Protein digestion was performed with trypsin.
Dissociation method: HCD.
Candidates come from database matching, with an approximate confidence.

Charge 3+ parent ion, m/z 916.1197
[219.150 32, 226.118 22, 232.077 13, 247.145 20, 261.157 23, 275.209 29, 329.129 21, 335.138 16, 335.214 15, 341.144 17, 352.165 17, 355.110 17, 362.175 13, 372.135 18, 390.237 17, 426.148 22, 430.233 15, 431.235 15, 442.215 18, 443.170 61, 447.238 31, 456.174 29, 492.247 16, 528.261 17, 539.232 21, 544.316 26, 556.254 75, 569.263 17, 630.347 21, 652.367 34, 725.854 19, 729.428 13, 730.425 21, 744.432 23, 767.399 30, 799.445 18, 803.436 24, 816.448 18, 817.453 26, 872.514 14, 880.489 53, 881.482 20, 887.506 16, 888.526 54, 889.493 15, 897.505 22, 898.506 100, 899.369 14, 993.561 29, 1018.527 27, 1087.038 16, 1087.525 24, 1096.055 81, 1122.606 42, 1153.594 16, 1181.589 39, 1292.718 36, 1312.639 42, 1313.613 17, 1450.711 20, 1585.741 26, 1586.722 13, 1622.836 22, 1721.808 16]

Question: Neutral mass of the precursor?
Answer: Computed: 2745.337 Da. Method: (m/z − 1.00728) × 3.

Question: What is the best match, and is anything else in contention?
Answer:
1) NPC[+57.0215]AIPQDDLSNEGIEIIDYVDKK [0.99]

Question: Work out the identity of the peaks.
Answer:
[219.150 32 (?), 226.118 22 (?), 232.077 13 (?), 247.145 20 (?), 261.157 23 (?), 275.209 29 (y2+), 329.129 21 (internal-PC[+57.0215]A), 335.138 16 (?), 335.214 15 (?), 341.144 17 (?), 352.165 17 (?), 355.110 17 (b3-NH3+), 362.175 13 (?), 372.135 18 (b3+), 390.237 17 (y3+), 426.148 22 (b4-NH3+), 430.233 15 (?), 431.235 15 (?), 442.215 18 (internal-PC[+57.0215]AI), 443.170 61 (b4+), 447.238 31 (?), 456.174 29 (internal-PQDD), 492.247 16 (?), 528.261 17 (a5+), 539.232 21 (b5-NH3+), 544.316 26 (?), 556.254 75 (b5+), 569.263 17 (internal-PQDDL), 630.347 21 (?), 652.367 34 (y5+), 725.854 19 (?), 729.428 13 (?), 730.425 21 (?), 744.432 23 (?), 767.399 30 (y6+), 799.445 18 (?), 803.436 24 (?), 816.448 18 (?), 817.453 26 (?), 872.514 14 (?), 880.489 53 (y7+), 881.482 20 (?), 887.506 16 (?), 888.526 54 (?), 889.493 15 (?), 897.505 22 (?), 898.506 100 (?), 899.369 14 (?), 993.561 29 (y8+), 1018.527 27 (?), 1087.038 16 (y19-H2O++), 1087.525 24 (y19-NH3++), 1096.055 81 (y19++), 1122.606 42 (y9+), 1153.594 16 (?), 1181.589 39 (?), 1292.718 36 (y11+), 1312.639 42 (?), 1313.613 17 (?), 1450.711 20 (?), 1585.741 26 (?), 1586.722 13 (?), 1622.836 22 (y14+), 1721.808 16 (?)]
Likely also present: VFDSAMYETDLLWNK, charge 2, m/z 916.44; its peaks: b2+ 247.145, y2+ 261.157, b3+ 362.175, y3+ 447.238, y8+ 1018.527, y9+ 1181.589, y10+ 1312.639